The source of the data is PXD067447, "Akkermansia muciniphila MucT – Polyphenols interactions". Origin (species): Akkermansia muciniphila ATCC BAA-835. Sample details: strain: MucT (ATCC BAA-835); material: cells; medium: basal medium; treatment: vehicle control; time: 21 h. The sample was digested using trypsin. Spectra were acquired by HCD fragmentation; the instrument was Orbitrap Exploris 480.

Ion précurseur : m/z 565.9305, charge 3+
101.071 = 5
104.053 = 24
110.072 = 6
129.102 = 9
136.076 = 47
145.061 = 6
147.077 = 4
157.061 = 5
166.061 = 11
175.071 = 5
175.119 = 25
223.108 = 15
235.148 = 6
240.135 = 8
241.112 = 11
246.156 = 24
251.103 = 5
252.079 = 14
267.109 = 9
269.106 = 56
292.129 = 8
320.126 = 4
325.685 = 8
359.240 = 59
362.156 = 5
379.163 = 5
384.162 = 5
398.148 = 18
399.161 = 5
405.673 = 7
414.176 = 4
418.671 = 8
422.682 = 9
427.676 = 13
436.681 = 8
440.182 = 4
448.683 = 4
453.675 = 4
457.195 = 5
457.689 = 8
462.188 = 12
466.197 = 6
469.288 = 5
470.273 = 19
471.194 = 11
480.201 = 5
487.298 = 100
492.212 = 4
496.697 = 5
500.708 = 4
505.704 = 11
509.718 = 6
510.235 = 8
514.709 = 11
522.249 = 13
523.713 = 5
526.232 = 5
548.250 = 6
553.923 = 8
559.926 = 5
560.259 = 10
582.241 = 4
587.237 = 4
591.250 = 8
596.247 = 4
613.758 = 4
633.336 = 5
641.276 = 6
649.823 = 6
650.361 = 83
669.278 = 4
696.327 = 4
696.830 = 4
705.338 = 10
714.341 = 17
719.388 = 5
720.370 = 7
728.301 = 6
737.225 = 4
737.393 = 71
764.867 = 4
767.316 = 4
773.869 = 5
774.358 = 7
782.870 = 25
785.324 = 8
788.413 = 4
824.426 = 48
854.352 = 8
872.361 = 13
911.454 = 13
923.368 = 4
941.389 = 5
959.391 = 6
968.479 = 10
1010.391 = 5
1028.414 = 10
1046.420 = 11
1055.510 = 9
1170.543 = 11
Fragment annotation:
y1 +R: 175.119
y2 +A: 246.156
y3 +I: 359.240
y4 +Q: 487.298
y5 +Y: 650.361
y5++: 325.685
y6 +S: 737.393
y7 +S: 824.426
y8 +S: 911.454
y9 +G: 968.479
y10 +S: 1055.510
y11 +D: 1170.543
y12++ +K: 649.823
y13++ +E: 714.341
y14++ +H: 782.870
y14+++: 522.249
b2 +MH: 269.106
b3 +E: 398.148
b5 +KD: 641.276
b6 +S: 728.301
b7 +G: 785.324
b8 +S: 872.361
b8++: 436.681
b9 +S: 959.391
b9++: 480.201
b10 +S: 1046.420
b10++: 523.713
b12++ +YQ: 669.278
y4-H2O: 469.288
y4-NH3: 470.273
y5-NH3: 633.336
y6-H2O: 719.388
y6-NH3: 720.370
y13-H2O++: 705.338
y14-H2O++: 773.869
y14-NH3++: 774.358
b7-H2O: 767.316
b7-H2O++: 384.162
b8-H2O: 854.352
b8-H2O++: 427.676
b9-H2O++: 471.194
b10-H2O: 1028.414
b10-H2O++: 514.709
a2: 241.112
prec-H2O+++: 559.926
prec-NH3+++: 560.259
SG internal: 145.061
SS-CO internal: 147.077
SS-H2O internal: 157.061
SS internal: 175.071
SY-CO internal: 223.108
SY internal: 251.103
HE internal: 267.109
YQ internal: 292.129
SYQ internal: 379.163
immonium Q: 101.071
immonium M: 104.053
immonium H: 110.072
immonium Y: 136.076
Candidates:
1) MHEKDSGSSSYQIAR, probability 99%
Molecular formula: C69H110N22O26S
Error: +0.8 ppm
Share of listed intensity explained: 79%
Protein: Small ribosomal subunit protein uS15 (rpsO, B2UNB0)
Residues: 12-26
Taxon: Akkermansia muciniphila